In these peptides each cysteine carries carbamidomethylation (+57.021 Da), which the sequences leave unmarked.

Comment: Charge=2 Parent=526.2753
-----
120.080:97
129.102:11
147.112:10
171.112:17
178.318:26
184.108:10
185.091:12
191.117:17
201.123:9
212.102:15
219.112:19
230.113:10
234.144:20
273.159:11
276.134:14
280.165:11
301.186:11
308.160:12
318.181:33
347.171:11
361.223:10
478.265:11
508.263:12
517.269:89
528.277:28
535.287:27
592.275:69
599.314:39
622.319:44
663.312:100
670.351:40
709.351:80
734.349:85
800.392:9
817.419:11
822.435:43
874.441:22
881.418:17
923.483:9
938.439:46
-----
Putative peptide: QTLSSGPFSK - very high
Mods: none; Precursor mass error: +1.4 ppm; Observed mass: 1050.536 Da; Order not fixed by the main ion series: P7-F8
Identified fragments:
120.08 imm F
129.10 y1-18
147.11 y1
212.10 b2-18
230.11 b2
234.14 y2
478.27 y4
535.29 y5
622.32 y6
709.35 y7
800.39 b8-18
822.44 y8
923.48 y9
Likely co-fragmented peptide: LGFAAGSM[Oxidation]GPK (2+, m/z 526.27): b2 171.11, y3 301.19, b3 318.18, y6 592.28, y7 663.31, y8 734.35, y9 881.42, y10 938.44

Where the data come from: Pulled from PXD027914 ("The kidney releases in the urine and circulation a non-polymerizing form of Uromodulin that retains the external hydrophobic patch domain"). Conditions of this sample: organism: Homo sapiens; method: Orbitrap Fusion Lumos, trypsin digest, EThcD. Protein cleavage by trypsin. The technique used to fragment the peptides was HCD.